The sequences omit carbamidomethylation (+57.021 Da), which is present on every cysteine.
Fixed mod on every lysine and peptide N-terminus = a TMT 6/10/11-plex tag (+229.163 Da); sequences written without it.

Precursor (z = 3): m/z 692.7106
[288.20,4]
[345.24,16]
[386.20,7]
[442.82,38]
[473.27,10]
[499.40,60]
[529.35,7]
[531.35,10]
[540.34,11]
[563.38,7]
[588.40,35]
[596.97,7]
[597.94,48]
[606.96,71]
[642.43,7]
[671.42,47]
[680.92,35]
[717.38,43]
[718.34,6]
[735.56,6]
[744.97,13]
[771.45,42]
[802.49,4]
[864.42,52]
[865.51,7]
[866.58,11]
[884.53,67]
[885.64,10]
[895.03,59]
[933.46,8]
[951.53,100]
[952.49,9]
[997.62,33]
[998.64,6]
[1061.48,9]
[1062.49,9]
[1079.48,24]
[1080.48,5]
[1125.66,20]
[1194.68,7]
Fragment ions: {"288.20": "y2+", "345.24": "y3+", "473.27": "y4+", "588.40": "y5+", "717.38": "y6+", "864.42": "y7+", "1079.48": "y9+", "540.34": "y9++", "596.97": "y10++", "529.35": "b3+", "642.43": "b4+", "771.45": "b5+", "386.20": "b5++", "884.53": "b6+", "442.82": "b6++", "997.62": "b7+", "499.40": "b7++", "1125.66": "b8+", "563.38": "b8++", "606.96": "b9++", "744.97": "b11++", "802.49": "b12++", "895.03": "b14++", "933.46": "y8-H2O+", "1061.48": "y9-H2O+", "1062.49": "y9-NH3+", "531.35": "y9-H2O++", "1194.68": "b9-H2O+", "597.94": "b9-H2O++", "671.42": "b10-H2O++", "866.58": "b13++ or b6-H2O+", "951.53": "b15++ or y8+", "718.34": "y6+ isotope", "865.51": "y7+ isotope", "885.64": "b6+ isotope", "998.64": "b7+ isotope", "1080.48": "y9+ isotope"}
ID: EGILELLQSFEDQGLR
Confidence in the match: 99%
Elemental formula: C89[13C]4H151N22[15N]O30 | Calculated monoisotopic mass: 2075.1102 Da | Intensity explained: 95% | Species: Homo sapiens | Precursor neutral mass: 2075.110 Da

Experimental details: The sample is from Homo sapiens. The sample was digested using trypsin. Acquired on Orbitrap Fusion Lumos with CID. The fragment scans are low resolution (about ±0.5 m/z).